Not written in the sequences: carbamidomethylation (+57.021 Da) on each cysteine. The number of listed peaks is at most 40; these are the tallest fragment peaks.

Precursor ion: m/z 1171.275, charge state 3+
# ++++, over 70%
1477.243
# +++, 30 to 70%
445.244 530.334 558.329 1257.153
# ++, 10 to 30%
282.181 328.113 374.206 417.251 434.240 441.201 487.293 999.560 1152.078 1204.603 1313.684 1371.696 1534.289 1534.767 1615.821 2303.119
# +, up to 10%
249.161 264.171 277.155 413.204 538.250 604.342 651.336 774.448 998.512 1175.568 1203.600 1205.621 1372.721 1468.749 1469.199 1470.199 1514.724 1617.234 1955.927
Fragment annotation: int(IY-CO) = 249.161; b3-H2O = 264.171; int(IY) = 277.155; b3 = 282.181; int(PDD) = 328.113; int(PIY) = 374.206; a4 = 417.251; y3 = 434.240; int(IPDD) = 441.201; b4 = 445.244; int(PIYI) = 487.293; a5 = 530.334; int(PDDIP) = 538.250; b5 = 558.329; y5 = 604.342; int(PDDIPI) = 651.336; y7 = 774.448; b9 = 998.512; y10 = 999.560; y21²⁺ = 1152.078; y23²⁺ = 1257.153; y24²⁺ = 1313.684; y27²⁺ = 1477.243
Leading candidate: APIYIPDDIPIPAEFELRESNMPGAGLGIWTK at M+1
P(correct): 90%
Mods: none
Molecular formula: C162H248N38O47S
Calculated mass: 3509.7905 Da
Share of listed intensity explained: 77%
Source protein: Histone-lysine N-methyltransferase MECOM (MECOM, Q03112)
Protein's organism: Homo sapiens
Measured neutral mass: 3510.803 Da (M+1 peak)
Order not shown by the fragments: A1-I3, P6-D8, P10-I11, P12-M22, P23-A25, G26-L27, G28-I29, W30-K32

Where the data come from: The sample originates from Homo sapiens. Sample details: strain: U2OS; treatment: untreated; time: 0 h; extract: His10-SUMO-2 conjugate purification (denaturing). Proteins were digested with trypsin. Fragment ions were generated by HCD.